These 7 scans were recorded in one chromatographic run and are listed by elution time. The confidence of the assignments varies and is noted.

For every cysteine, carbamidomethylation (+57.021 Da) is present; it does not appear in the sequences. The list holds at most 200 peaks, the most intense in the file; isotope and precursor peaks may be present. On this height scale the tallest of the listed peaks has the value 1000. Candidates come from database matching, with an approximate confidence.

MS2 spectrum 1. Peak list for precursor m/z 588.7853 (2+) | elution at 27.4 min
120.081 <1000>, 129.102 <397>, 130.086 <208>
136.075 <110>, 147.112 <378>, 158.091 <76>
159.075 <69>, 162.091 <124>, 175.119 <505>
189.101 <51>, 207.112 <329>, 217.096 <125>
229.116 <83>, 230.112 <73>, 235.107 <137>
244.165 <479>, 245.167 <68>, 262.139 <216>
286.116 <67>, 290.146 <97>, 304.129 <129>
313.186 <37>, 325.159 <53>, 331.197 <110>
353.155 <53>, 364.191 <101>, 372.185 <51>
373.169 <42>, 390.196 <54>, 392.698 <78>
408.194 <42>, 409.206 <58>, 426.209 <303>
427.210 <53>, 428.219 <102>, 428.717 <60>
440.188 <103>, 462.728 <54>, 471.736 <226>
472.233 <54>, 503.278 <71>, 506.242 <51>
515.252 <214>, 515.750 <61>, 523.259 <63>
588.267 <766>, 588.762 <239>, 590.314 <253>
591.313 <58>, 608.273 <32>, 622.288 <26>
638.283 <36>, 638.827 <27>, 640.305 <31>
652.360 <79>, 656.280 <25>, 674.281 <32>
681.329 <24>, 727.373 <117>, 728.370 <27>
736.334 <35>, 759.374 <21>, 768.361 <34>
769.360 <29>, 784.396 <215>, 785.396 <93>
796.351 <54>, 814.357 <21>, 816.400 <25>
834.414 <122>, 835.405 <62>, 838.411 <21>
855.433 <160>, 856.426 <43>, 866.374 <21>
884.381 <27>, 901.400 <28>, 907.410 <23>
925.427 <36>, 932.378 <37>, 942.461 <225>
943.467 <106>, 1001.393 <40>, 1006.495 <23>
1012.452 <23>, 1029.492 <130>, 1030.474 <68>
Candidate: FSSAGHSLQDK
Est. probability: 0.99
Observed mass: 1175.556 Da
Termini: one end was not made by the enzyme
Peak identities: 147.11 [y1], 262.14 [y2], 390.20 [y3], 503.28 [y4], 727.37 [y6], 364.19 [y6^2+], 784.40 [y7], 392.70 [y7^2+], 855.43 [y8], 428.22 [y8^2+], 942.46 [y9], 471.74 [y9^2+], 1029.49 [y10], 515.25 [y10^2+], 235.11 [b2], 674.28 [b7], 1030.47 [b10], 129.10 [y1-H2O], 130.09 [y1-NH3], 372.19 [y3-H2O], 373.17 [y3-NH3], 838.41 [y8-NH3], 925.43 [y9-NH3], 462.73 [y9-H2O^2+], 506.24 [y10-H2O^2+], 217.10 [b2-H2O], 304.13 [b3-H2O], 656.28 [b7-H2O], 1012.45 [b10-H2O], 207.11 [a2], 159.08 [internal SA], 353.16 [internal SAGH], 120.08 [F immonium], 428.72 [y8^2+ M+1], 515.75 [y10^2+ M+1], 785.40 [y7 M+1], 943.47 [y9 M+1]

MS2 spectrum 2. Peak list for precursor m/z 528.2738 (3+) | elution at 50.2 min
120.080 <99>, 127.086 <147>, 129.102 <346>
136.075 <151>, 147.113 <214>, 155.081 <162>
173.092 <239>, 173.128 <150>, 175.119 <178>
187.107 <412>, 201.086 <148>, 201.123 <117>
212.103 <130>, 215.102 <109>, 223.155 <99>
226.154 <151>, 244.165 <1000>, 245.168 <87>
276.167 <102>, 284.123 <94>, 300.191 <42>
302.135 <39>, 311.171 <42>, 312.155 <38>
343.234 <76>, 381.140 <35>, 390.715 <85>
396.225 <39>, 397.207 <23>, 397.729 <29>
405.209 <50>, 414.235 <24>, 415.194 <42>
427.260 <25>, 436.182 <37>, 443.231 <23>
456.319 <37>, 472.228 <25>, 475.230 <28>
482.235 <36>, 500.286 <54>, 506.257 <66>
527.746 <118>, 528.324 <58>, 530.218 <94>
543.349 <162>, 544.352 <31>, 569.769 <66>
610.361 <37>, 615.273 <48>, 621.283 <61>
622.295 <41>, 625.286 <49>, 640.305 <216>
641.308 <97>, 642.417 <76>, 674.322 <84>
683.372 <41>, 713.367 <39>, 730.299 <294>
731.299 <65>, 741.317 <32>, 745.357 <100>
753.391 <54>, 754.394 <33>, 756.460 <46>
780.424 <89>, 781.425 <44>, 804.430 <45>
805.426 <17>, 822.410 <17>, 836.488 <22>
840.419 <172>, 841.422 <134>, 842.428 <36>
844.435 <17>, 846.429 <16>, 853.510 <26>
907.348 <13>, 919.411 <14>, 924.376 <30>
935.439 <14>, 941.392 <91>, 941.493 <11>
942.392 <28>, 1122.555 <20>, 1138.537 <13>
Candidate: AENKGN[Deamidated]DPNVSLVPK
Est. probability: 0.80
Could also be: AEN[Deamidated]KGNDPNVSLVPK - 0.15
Same sequence; the site is what is uncertain.
Observed mass: 1581.800 Da
Peak identities, assuming the first: 147.11 [y1], 244.17 [y2], 343.23 [y3], 456.32 [y4], 543.35 [y5], 642.42 [y6], 756.46 [y7], 853.51 [y8], 427.26 [y8^2+], 201.09 [b2], 615.27 [b6], 730.30 [b7], 941.39 [b9], 129.10 [y1-H2O], 226.15 [y2-H2O], 836.49 [y8-NH3], 482.24 [b5-H2O], 924.38 [b9-NH3], 173.09 [a2], 300.19 [internal VSL], 311.17 [internal PNV], 414.24 [internal NVSL], 415.19 [internal NKGN[Deamidated]], 245.17 [y2 M+1], 544.35 [y5 M+1], 731.30 [b7 M+1], 942.39 [b9 M+1]

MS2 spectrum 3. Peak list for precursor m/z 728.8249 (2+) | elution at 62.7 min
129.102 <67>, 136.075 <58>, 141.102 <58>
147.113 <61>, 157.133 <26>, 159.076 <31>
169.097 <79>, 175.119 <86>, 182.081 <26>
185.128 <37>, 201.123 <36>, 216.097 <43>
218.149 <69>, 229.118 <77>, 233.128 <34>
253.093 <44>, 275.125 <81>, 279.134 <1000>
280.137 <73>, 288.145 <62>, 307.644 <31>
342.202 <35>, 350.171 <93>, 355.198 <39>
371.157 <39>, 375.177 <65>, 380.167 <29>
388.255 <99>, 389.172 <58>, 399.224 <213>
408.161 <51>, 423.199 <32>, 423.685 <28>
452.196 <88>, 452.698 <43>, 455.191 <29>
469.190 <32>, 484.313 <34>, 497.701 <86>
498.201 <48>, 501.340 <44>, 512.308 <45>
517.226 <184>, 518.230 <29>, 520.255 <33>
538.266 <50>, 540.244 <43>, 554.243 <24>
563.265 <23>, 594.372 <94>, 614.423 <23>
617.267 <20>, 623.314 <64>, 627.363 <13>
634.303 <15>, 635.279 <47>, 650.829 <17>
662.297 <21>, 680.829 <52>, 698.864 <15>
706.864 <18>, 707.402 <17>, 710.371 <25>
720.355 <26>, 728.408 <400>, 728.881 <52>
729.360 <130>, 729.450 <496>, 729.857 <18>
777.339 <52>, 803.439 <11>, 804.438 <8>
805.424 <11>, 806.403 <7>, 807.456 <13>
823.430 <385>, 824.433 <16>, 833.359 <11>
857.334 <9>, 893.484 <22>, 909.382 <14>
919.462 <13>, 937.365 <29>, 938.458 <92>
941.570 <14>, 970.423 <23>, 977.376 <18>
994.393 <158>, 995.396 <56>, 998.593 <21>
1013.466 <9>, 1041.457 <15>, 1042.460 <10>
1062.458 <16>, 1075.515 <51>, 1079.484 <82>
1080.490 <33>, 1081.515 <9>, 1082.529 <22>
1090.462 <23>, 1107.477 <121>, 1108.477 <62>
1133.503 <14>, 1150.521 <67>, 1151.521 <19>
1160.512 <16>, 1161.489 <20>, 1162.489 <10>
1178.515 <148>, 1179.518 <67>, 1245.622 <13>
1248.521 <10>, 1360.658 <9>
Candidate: HHNQPYCGIAPY
Est. probability: 0.99
Observed mass: 1455.635 Da
Termini: one end was not made by the enzyme
Peak identities: 182.08 [y1], 279.13 [y2], 350.17 [y3], 275.13 [b2], 389.17 [b3], 517.23 [b4], 777.34 [b6], 937.37 [b7], 469.19 [b7^2+], 994.39 [b8], 497.70 [b8^2+], 1107.48 [b9], 554.24 [b9^2+], 1178.52 [b10], 371.16 [b3-H2O], 380.17 [b6-H2O^2+], 977.38 [b8-NH3], 1160.51 [b10-H2O], 1161.49 [b10-NH3], 909.38 [a7], 1079.48 [a9], 1150.52 [a10], 141.10 [internal AP-CO], 157.13 [internal IA-CO], 169.10 [internal AP], 185.13 [internal IA], 662.30 [internal PYCGIA], 136.08 [Y immonium], 280.14 [y2 M+1], 498.20 [b8^2+ M+1], 518.23 [b4 M+1], 995.40 [b8 M+1], 1080.49 [a9 M+1], 1108.48 [b9 M+1], 1151.52 [a10 M+1], 1162.49 [b10-NH3 M+1], 1179.52 [b10 M+1]

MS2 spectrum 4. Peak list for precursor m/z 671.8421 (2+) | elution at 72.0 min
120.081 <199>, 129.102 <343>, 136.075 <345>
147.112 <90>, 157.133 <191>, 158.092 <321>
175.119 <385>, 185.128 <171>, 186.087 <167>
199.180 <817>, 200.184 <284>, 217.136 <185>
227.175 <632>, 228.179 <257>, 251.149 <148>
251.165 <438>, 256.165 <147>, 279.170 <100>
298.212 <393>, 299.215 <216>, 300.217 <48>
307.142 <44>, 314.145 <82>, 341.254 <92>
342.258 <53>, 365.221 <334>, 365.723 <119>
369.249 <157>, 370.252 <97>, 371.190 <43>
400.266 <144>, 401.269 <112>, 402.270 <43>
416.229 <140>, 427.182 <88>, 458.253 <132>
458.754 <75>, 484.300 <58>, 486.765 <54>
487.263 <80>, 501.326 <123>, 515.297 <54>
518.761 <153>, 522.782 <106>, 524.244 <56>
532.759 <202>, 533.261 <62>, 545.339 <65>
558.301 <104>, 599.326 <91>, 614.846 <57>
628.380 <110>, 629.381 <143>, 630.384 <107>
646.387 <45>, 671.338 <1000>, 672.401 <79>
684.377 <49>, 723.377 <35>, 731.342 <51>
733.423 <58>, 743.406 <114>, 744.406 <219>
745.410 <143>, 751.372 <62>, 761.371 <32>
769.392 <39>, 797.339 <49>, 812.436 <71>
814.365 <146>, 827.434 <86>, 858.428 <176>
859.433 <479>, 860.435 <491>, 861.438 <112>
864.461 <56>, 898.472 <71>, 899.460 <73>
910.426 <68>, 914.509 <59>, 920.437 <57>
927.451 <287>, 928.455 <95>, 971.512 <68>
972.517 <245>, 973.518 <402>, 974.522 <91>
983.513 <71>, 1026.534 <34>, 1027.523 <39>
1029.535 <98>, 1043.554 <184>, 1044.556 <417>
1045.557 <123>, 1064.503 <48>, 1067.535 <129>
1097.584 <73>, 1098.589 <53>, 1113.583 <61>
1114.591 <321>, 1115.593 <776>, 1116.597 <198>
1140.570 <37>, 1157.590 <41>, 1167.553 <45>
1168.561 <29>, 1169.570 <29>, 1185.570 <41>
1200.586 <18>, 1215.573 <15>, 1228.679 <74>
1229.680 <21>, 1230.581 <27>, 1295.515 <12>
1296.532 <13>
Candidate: NAQDKQELHLF
Est. probability: 0.75
Could also be: something else - 0.25
Observed mass: 1341.670 Da
Peak identities: 279.17 [y2], 416.23 [y3], 914.51 [y7], 1029.54 [y8], 1157.59 [y9], 186.09 [b2], 314.15 [b3], 814.37 [b7], 927.45 [b8], 1064.50 [b9], 532.76 [b9^2+], 769.39 [y6-NH3], 1140.57 [y9-NH3], 797.34 [b7-NH3], 910.43 [b8-NH3], 524.24 [b9-NH3^2+], 158.09 [a2], 899.46 [a8], 120.08 [F immonium], 533.26 [b9^2+ M+1], 928.46 [b8 M+1]

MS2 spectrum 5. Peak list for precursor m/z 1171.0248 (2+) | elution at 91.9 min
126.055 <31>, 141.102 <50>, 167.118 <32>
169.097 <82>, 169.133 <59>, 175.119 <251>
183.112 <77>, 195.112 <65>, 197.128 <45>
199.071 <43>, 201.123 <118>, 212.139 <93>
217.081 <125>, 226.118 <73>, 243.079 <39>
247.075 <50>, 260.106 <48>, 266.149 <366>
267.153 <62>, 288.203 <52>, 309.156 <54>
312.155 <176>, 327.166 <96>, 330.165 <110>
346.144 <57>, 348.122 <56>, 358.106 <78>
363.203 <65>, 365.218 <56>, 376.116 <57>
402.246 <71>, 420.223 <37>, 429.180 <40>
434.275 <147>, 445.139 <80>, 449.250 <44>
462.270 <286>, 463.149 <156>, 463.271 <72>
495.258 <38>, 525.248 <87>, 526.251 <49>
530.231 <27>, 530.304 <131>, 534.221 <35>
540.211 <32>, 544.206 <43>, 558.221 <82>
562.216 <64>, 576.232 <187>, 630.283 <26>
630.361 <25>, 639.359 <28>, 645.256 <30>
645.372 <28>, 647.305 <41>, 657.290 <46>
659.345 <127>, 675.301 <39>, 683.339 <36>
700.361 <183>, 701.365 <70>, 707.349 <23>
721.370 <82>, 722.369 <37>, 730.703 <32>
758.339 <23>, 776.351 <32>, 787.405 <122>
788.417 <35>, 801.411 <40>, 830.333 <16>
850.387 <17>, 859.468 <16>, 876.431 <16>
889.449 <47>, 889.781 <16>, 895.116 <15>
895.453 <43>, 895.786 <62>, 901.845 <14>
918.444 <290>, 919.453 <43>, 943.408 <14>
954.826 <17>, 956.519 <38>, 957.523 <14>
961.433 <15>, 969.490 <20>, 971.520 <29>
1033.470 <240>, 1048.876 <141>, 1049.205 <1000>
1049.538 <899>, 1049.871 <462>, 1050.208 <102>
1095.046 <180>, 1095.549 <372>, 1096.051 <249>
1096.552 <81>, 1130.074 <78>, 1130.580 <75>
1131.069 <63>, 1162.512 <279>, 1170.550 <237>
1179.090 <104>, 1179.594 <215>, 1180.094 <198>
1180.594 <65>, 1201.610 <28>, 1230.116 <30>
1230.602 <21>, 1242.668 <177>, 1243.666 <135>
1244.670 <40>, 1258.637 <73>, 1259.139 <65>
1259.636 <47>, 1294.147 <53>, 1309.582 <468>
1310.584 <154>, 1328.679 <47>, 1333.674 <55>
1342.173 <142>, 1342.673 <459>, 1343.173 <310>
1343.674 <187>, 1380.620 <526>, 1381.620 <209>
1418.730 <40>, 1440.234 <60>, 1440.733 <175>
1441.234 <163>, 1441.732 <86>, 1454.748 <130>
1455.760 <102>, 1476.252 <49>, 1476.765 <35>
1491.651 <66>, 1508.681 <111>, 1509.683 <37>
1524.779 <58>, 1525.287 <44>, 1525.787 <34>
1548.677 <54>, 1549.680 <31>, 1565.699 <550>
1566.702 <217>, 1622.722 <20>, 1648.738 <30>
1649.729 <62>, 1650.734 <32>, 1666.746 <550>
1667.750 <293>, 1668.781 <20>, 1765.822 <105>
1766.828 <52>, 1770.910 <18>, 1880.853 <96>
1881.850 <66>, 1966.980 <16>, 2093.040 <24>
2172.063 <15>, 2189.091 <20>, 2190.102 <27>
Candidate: LSEMDVTGQAFEDMQEQNIR
Est. probability: 0.99
Observed mass: 2340.035 Da
Termini: one end was not made by the enzyme
Peak identities: 175.12 [y1], 288.20 [y2], 402.25 [y3], 530.30 [y4], 659.35 [y5], 787.41 [y6], 918.44 [y7], 1033.47 [y8], 1162.51 [y9], 1309.58 [y10], 1380.62 [y11], 1508.68 [y12], 1565.70 [y13], 1666.75 [y14], 1765.82 [y15], 1880.85 [y16], 201.12 [b2], 330.17 [b3], 576.23 [b5], 675.30 [b6], 776.35 [b7], 961.43 [b9], 1491.65 [y12-NH3], 1548.68 [y13-NH3], 1648.74 [y14-H2O], 1649.73 [y14-NH3], 183.11 [b2-H2O], 312.16 [b3-H2O], 558.22 [b5-H2O], 657.29 [b6-H2O], 758.34 [b7-H2O], 647.31 [a6], 346.14 [internal MDV], 348.12 [internal SEM], 358.11 [internal EMD-H2O], 376.12 [internal EMD], 463.15 [internal SEMD], 919.45 [y7 M+1], 1310.58 [y10 M+1], 1381.62 [y11 M+1], 1509.68 [y12 M+1], 1549.68 [y13-NH3 M+1], 1566.70 [y13 M+1], 1650.73 [y14-NH3 M+1], 1667.75 [y14 M+1], 1766.83 [y15 M+1], 1881.85 [y16 M+1]

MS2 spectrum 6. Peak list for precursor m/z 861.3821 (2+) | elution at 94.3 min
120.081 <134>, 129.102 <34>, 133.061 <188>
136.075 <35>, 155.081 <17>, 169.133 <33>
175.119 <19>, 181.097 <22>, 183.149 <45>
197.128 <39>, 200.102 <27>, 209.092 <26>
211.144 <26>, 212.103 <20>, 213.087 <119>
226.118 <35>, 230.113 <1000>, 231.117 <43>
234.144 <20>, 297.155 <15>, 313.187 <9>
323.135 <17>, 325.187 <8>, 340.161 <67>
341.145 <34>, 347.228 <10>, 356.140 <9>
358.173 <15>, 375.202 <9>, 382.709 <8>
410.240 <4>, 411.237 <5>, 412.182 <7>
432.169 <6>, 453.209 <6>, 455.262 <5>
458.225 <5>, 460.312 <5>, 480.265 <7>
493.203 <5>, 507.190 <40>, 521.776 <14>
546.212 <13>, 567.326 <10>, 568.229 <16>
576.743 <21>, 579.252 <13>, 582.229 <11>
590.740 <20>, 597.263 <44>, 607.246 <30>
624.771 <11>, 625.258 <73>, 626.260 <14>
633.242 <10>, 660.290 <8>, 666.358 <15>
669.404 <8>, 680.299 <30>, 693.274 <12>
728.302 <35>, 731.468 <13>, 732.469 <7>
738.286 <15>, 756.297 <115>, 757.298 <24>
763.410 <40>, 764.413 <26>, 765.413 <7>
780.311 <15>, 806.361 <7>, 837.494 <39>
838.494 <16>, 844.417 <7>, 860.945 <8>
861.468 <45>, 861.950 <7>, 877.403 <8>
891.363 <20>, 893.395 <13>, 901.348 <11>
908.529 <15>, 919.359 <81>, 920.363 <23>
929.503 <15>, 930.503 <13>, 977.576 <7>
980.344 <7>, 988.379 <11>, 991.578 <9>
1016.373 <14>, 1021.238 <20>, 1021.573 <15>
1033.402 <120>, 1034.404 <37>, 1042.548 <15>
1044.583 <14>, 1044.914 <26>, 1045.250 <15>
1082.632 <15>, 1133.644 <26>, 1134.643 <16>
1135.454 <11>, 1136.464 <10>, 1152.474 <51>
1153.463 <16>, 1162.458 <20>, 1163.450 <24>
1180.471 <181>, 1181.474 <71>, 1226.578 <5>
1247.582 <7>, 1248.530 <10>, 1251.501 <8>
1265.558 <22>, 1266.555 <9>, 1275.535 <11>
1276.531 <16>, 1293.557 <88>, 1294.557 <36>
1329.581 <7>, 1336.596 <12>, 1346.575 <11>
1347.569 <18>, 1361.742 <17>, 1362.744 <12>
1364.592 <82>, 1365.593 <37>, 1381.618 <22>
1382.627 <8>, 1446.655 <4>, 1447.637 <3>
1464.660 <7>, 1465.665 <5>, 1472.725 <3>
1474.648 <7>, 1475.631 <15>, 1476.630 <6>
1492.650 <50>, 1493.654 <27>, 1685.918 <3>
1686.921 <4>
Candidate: GDDLSHMYNFLAQPN
Est. probability: 0.99
Observed mass: 1720.750 Da
Termini: one end was not made by the enzyme
Peak identities: 133.06 [y1], 230.11 [y2], 358.17 [y3], 625.26 [b6], 756.30 [b7], 919.36 [b8], 1033.40 [b9], 1180.47 [b10], 590.74 [b10^2+], 1293.56 [b11], 1364.59 [b12], 1492.65 [b13], 212.10 [y2-H2O], 213.09 [y2-NH3], 340.16 [y3-H2O], 341.15 [y3-NH3], 412.18 [y4-NH3], 607.25 [b6-H2O], 738.29 [b7-H2O], 901.35 [b8-H2O], 1016.37 [b9-NH3], 1162.46 [b10-H2O], 1163.45 [b10-NH3], 582.23 [b10-NH3^2+], 1275.54 [b11-H2O], 1276.53 [b11-NH3], 1346.58 [b12-H2O], 1347.57 [b12-NH3], 1474.65 [b13-H2O], 1475.63 [b13-NH3], 597.26 [a6], 728.30 [a7], 891.36 [a8], 1152.47 [a10], 1265.56 [a11], 1336.60 [a12], 1464.66 [a13], 200.10 [internal AQ], 226.12 [internal QP], 297.16 [internal AQP], 313.19 [internal LAQ], 356.14 [internal SHM], 375.20 [internal NFL], 410.24 [internal LAQP], 432.17 [internal HMY], 453.21 [internal DLSH], 546.21 [internal HMYN], 120.08 [F immonium], 136.08 [Y immonium], 231.12 [y2 M+1], 626.26 [b6 M+1], 757.30 [b7 M+1], 920.36 [b8 M+1], 1034.40 [b9 M+1], 1181.47 [b10 M+1], 1266.56 [a11 M+1], 1294.56 [b11 M+1], 1365.59 [b12 M+1], 1465.67 [a13 M+1], 1476.63 [b13-NH3 M+1], 1493.65 [b13 M+1]

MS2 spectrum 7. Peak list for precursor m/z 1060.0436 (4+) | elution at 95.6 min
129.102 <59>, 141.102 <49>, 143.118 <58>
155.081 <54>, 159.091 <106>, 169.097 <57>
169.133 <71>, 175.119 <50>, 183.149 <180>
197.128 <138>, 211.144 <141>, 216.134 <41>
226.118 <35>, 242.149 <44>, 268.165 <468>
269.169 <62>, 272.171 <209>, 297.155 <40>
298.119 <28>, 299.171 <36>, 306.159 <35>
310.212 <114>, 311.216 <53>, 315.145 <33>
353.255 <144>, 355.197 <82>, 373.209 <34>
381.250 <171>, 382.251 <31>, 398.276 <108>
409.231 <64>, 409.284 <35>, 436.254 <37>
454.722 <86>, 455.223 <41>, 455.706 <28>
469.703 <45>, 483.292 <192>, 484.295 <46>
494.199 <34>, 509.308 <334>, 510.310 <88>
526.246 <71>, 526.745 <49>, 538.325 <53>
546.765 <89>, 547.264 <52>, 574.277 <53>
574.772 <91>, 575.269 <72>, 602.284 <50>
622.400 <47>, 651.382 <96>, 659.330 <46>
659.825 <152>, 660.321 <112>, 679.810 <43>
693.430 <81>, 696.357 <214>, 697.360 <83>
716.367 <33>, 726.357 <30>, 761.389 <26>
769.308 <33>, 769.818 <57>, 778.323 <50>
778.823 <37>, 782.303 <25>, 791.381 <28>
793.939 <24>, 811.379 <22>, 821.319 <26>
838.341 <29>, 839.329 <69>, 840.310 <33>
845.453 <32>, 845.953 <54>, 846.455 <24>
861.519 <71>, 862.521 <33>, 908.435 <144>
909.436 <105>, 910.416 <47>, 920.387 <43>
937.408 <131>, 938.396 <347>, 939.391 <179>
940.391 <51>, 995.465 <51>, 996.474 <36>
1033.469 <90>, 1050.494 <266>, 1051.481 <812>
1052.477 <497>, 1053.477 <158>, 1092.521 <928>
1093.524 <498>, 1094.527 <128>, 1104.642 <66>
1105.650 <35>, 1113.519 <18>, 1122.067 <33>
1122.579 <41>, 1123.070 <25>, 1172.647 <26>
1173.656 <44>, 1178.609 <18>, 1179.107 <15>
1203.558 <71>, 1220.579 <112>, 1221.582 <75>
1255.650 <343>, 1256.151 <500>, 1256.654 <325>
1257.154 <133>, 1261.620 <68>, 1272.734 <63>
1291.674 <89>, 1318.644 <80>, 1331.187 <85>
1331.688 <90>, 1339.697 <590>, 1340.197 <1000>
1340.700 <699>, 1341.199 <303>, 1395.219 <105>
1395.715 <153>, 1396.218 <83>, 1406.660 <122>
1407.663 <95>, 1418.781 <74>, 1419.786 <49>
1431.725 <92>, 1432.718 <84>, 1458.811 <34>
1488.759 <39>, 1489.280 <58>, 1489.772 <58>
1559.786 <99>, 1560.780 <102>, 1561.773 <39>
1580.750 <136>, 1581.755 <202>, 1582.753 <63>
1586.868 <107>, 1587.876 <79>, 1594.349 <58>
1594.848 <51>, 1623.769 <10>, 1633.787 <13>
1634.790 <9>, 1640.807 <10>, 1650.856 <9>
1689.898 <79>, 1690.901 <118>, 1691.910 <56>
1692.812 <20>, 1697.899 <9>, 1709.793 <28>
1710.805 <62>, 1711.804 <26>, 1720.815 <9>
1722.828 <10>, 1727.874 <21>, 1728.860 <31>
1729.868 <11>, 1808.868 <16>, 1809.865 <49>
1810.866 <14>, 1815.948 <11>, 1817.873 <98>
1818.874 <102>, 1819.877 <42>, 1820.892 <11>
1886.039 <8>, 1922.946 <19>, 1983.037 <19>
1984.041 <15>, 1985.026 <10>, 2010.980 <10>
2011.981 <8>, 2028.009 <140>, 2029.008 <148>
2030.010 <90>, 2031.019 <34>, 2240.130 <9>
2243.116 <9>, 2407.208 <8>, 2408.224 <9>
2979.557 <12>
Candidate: N[Deamidated]GPHSNSSGVLPLGLQPAPGLSKPLPSQVWQPSPDTWHPR
Est. probability: 0.90
Observed mass: 4236.145 Da
Peak identities: 175.12 [y1], 272.17 [y2], 409.23 [y3], 696.36 [y5], 811.38 [y6], 908.44 [y7], 454.72 [y7^2+], 995.47 [y8], 1092.52 [y9], 546.77 [y9^2+], 1220.58 [y10], 1406.66 [y11], 1633.79 [y13], 1720.82 [y14], 574.28 [y14^3+], 1817.87 [y15], 2028.01 [y17], 1122.07 [y19^2+], 1178.61 [y20^2+], 1255.65 [y22^2+], 1339.70 [y24^2+], 494.20 [b5], 782.30 [b8], 839.33 [b9], 938.40 [b10], 469.70 [b10^2+], 1051.48 [b11], 526.25 [b11^2+], 574.77 [b12^2+], 1261.62 [b13], 1318.64 [b14], 659.83 [b14^2+], 1431.73 [b15], 716.37 [b15^2+], 1559.79 [b16], 1727.87 [b18], 1203.56 [y10-NH3], 602.28 [y10-NH3^2+], 2010.98 [y17-NH3], 1331.19 [y24-NH3^2+], 1395.22 [y25-NH3^2+], 821.32 [b9-H2O], 920.39 [b10-H2O], 1033.47 [b11-H2O], 141.10 [internal PA-CO], 155.08 [internal GP], 169.10 [internal PA], 183.15 [internal LP-CO], 211.14 [internal LP], 216.13 [internal SK], 226.12 [internal QP], 242.15 [internal LQ], 268.17 [internal PLG], 297.16 [internal QPA], 299.17 [internal GLQ], 310.21 [internal VLP], 315.15 [internal WQ], 355.20 [internal PGLS], 381.25 [internal LPLG], 436.25 [internal PAPGL], 483.29 [internal PGLSK], 509.31 [internal PLGLQ], 726.36 [internal PSQVWQ], 159.09 [W immonium], 269.17 [internal PLG M+1], 311.22 [internal VLP M+1], 382.25 [internal LPLG M+1], 455.22 [y7^2+ M+1], 484.30 [internal PGLSK M+1], 510.31 [internal PLGLQ M+1], 526.75 [b11^2+ M+1], 547.26 [y9^2+ M+1], 575.27 [b12^2+ M+1], 697.36 [y5 M+1], 909.44 [y7 M+1], 939.39 [b10 M+1], 940.39 [b10 M+2], 996.47 [y8 M+1], 1052.48 [b11 M+1], 1053.48 [b11 M+2], 1093.52 [y9 M+1], 1094.53 [y9 M+2], 1179.11 [y20^2+ M+1], 1221.58 [y10 M+1], 1256.15 [y22^2+ M+1], 1256.65 [y22^2+ M+2], 1257.15 [y22^2+ M+3], 1331.69 [y24-NH3^2+ M+1], 1340.20 [y24^2+ M+1], 1340.70 [y24^2+ M+2], 1341.20 [y24^2+ M+3], 1395.72 [y25-NH3^2+ M+1], 1396.22 [y25-NH3^2+ M+2], 1407.66 [y11 M+1], 1432.72 [b15 M+1], 1560.78 [b16 M+1], 1561.77 [b16 M+2], 1634.79 [y13 M+1], 1818.87 [y15 M+1], 1819.88 [y15 M+2], 1820.89 [y15 M+3], 2011.98 [y17-NH3 M+1], 2029.01 [y17 M+1], 2030.01 [y17 M+2], 2031.02 [y17 M+3]

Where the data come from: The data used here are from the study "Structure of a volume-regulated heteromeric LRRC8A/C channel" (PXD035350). The study's record names Homo sapiens and Mus musculus. The protease used was trypsin. Note that the instrument was Orbitrap Exploris 480.